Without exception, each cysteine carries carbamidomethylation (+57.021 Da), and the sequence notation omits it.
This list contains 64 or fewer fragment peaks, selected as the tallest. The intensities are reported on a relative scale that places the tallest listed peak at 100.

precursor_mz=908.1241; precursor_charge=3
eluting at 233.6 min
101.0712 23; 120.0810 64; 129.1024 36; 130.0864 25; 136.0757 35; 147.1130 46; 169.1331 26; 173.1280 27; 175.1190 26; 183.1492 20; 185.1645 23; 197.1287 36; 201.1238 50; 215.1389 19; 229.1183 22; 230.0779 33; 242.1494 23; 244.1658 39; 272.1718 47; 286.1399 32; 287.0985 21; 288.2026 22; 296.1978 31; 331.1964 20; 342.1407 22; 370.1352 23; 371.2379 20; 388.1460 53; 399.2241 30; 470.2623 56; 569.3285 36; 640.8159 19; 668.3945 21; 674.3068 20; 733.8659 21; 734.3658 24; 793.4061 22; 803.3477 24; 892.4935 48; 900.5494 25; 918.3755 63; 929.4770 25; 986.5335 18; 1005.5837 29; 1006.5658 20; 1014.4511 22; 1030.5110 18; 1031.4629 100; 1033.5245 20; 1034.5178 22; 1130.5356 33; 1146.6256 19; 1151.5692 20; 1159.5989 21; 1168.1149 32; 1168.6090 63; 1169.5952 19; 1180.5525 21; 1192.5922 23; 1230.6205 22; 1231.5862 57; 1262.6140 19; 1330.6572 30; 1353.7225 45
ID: DNGTPPLQSQAAVIVTVLDENDNSPK
Est. probability: 99%
Not ruled out: none in contention
Modifications: none | Calculated mass: 2721.3457 Da | Precursor error: +1.7 ppm | Bond coverage: 14 of 25 | From protein: Protocadherin-9 (PCDH9, Q9HC56) | Protein positions: 546-571 | Organism: Homo sapiens | Observed mass: 2721.350 Da | Stretches of unproven order: D1-N2, P5-A12, V13-I14, N21-N23
Assignments: y1 = 147.1130 | y2 = 244.1658 | y3 = 331.1964 | y6 = 674.3068 | y7 = 803.3477 | y8 = 918.3755 | y9 = 1031.4629 | y10 = 1130.5356 | y11 = 1231.5862 | y12 = 1330.6572 | y22++ = 1168.1149 | b2 = 230.0779 | b3 = 287.0985 | b4 = 388.1460 | b12 = 1180.5525 | y1-H2O = 129.1024 | y1-NH3 = 130.0864 | y9-NH3 = 1014.4511 | y22-NH3++ = 1159.5989 | b4-H2O = 370.1352 | b13-NH3 = 1262.6140 | AAV internal = 242.1494 | imm. Q = 101.0712 | y22++ 13C = 1168.6090

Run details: The specimen is from Homo sapiens. The sample: material: cell line; strain: A2780. Digestion of the proteins employed trypsin. The technique used to fragment the peptides was HCD.